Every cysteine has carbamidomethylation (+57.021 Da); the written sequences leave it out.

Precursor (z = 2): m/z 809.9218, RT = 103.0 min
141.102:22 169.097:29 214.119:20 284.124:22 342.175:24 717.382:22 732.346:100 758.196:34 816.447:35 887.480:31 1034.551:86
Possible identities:
- TSDPAIFAVGDAVEVK (90%)
Theoretical neutral mass: 1617.8250 Da; Mass error: +2.5 ppm; Share of listed intensity explained: 82%; Bonds covered: 4 of 15; Protein match: Rhodanese domain-containing protein (CHLRE_06g271200v5, A0A2K3DNE4); Residues: 306-321; Precursor neutral mass: 1617.829 Da
Fragment matches: 141.102 internal PA-CO, 169.097 internal PA, 284.124 internal DPA, 717.382 y7, 732.346 b7, 816.447 y8, 887.480 y9, 1034.551 y10

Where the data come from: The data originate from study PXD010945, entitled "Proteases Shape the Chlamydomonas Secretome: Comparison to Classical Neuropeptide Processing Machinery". Species of origin: Chlamydomonas reinhardtii. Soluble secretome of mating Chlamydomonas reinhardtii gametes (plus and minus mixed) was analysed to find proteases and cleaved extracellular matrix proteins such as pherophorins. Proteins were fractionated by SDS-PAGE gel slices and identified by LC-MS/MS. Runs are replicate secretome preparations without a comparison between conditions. Recorded for this sample: material: soluble secretome of mating gametes; extract: SDS-PAGE gel slice, tryptic digest. Proteolysis: trypsin. MS instrument: Orbitrap Fusion.